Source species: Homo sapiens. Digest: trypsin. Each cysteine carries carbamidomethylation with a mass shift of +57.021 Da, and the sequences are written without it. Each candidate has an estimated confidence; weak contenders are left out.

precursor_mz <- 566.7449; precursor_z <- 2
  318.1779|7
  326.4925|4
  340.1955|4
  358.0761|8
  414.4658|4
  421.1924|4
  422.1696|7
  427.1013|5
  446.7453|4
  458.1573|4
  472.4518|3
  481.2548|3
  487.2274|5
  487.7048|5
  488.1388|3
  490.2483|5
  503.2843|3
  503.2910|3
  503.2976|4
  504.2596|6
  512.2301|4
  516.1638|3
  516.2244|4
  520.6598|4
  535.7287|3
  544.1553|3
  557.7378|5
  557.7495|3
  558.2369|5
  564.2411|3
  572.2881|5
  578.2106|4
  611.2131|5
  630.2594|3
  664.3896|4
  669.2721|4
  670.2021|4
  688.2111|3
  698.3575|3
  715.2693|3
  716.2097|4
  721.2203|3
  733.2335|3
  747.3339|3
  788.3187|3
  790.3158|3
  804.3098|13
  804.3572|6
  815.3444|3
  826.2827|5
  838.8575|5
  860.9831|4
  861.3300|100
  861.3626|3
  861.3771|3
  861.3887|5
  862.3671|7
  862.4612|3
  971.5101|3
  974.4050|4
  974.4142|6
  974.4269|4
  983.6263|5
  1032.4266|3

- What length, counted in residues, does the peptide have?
  10 residues long.

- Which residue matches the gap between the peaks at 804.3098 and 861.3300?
  Subtraction gives 57.0202, which matches the residue mass of glycine (G) (57.0215).

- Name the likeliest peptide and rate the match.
  1. TGLGGY(ph)WGNK | 99%

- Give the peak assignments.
  318.1779 -> y(3), 487.2274 -> y(4)-NH3, 504.2596 -> y(4), 516.2244 -> y(9)++, 557.7378 -> p-H2O++, 558.2369 -> p-NH3++, 804.3098 -> y(6), 861.3300 -> y(7), 974.4142 -> y(8)